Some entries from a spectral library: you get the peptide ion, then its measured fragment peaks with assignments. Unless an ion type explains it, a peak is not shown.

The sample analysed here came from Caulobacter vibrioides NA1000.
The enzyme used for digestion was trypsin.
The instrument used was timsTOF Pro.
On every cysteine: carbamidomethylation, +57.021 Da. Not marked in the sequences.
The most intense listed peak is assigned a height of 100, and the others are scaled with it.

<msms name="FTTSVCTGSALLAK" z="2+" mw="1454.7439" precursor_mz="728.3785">
<mzs>218.148 221.125 249.119 332.162 419.190 437.197 444.315 451.737 460.742 518.261 536.266 595.316 645.837 659.409 696.313 719.369 742.454 760.454 902.469 920.490 923.400 1019.555 1106.579 1207.635 1220.607 1455.741</mzs>
<intensities>5 10 23 20 34 13 9 6 11 29 12 6 6 54 8 21 7 56 5 72 6 19 23 69 6 100</intensities>
<ann>"y2+" "a2+" "b2+" "b3-H2O+" "b4-H2O+" "b4+" "y4+" "y9-H2O++" "y9++" "b5-H2O+" "b5+" "y12-H2O++" "y13-H2O++" "y7+" "b6+" "parent-H2O++" "y8-H2O+" "y8+" "y9-H2O+" "y9+" "b9-H2O+" "y10+" "y11+" "y12+" "b12-H2O+" "parent+"</ann>
</msms>
Match confidence: 99%